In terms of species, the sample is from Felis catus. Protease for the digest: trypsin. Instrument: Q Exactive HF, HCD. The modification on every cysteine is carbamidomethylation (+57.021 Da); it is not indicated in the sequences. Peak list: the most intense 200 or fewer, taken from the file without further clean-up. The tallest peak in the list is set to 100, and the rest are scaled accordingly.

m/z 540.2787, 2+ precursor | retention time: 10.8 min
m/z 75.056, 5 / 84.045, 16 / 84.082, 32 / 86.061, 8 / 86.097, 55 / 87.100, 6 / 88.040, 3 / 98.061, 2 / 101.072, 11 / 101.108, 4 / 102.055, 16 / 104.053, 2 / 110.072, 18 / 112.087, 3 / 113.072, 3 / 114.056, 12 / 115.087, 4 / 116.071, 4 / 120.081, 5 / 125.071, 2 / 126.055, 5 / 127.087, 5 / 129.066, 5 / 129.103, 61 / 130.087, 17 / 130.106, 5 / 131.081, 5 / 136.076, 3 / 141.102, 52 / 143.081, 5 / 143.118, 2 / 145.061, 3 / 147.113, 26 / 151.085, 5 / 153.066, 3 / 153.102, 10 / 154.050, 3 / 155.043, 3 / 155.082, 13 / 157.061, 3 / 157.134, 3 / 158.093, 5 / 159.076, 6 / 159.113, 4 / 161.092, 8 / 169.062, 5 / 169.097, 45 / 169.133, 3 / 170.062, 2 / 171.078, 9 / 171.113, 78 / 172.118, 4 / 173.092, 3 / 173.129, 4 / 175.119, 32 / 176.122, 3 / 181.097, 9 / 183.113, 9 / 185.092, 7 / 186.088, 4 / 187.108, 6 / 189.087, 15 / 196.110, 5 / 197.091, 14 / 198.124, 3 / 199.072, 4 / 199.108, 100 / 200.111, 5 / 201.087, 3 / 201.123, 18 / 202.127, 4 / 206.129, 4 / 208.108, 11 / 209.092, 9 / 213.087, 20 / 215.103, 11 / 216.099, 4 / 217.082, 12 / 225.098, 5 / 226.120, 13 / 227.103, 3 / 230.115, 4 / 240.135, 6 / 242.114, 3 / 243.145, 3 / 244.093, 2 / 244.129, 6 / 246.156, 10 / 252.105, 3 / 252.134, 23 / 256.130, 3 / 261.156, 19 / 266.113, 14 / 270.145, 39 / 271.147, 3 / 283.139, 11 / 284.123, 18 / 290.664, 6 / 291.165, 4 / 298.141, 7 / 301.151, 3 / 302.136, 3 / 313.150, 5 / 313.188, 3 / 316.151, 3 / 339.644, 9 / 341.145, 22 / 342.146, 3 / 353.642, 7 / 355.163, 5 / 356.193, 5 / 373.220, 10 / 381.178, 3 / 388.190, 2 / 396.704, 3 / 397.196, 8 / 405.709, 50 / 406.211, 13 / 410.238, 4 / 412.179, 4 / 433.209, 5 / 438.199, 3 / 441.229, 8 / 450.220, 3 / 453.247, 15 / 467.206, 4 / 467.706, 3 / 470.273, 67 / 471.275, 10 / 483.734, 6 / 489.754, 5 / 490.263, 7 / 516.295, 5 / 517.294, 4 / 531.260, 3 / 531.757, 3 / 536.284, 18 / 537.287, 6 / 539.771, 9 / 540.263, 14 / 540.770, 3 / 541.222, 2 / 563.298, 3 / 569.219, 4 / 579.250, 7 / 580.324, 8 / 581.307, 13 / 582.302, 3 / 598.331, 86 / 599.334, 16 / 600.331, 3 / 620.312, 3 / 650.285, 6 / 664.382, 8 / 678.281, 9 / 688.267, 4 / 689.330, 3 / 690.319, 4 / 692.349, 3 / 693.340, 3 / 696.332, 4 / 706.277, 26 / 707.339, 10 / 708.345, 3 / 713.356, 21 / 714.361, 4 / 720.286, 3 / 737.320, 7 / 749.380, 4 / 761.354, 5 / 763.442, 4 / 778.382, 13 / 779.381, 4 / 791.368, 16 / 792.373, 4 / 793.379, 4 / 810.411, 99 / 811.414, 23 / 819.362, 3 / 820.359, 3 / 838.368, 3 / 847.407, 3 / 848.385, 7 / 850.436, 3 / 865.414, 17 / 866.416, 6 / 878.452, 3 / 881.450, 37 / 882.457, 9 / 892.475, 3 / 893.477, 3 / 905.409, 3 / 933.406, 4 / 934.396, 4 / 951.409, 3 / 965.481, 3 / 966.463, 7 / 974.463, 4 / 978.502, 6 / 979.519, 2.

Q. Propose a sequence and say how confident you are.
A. TPAPDQPPTR (0.99)

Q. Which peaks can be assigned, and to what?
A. b2 (199.108); y7 (810.411); y5 (598.331); a2 (171.113); y4 (470.273); internal-PA-CO (141.102); y7++ (405.709); internal-PA (169.097); b3 (270.145); y8 (881.450); y1 (175.119); y7 isotope (811.414); b3-H2O (252.134); internal-PDQ (341.145); y6 (713.356); internal-PD (213.087); internal-APD (284.123); immonium Q-NH3 (84.045); y5 isotope (599.334); y4-NH3 (453.247); internal-QP (226.120); y7++ isotope (406.211); y5-NH3 (581.307); immonium Q (101.072); b7 (707.339); y3 (373.220); y4 isotope (471.275); y8 isotope (882.457); b2-H2O (181.097); y5-H2O (580.324); y8++ (441.229); y7-NH3++ (397.196); internal-PD-CO (185.092); y9 (978.502); y5-H2O++ (290.664); y9++ (489.754); y1-NH3 (158.093); b2 isotope (200.111); y3-NH3 (356.193); a2 isotope (172.118); y5-H2O++ isotope (291.165); y6 isotope (714.361); y6-NH3 (696.332); internal-DQ-CO (216.099); immonium R-NH3 (112.087); b3 isotope (271.147); y1 isotope (176.122); immonium D (88.040); internal-QP-CO (198.124); internal-PDQ isotope (342.146); b7 isotope (708.345); y7-H2O++ (396.704); b7-H2O (689.330); internal-PAPD (381.178); internal-PDQP (438.199); internal-DQ (244.093)

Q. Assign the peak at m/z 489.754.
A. Peak at m/z 489.754, assigned y9++: the last 9 residues (PAPDQPPTR), charge 2+.

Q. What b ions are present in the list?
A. b2, b3 and b7.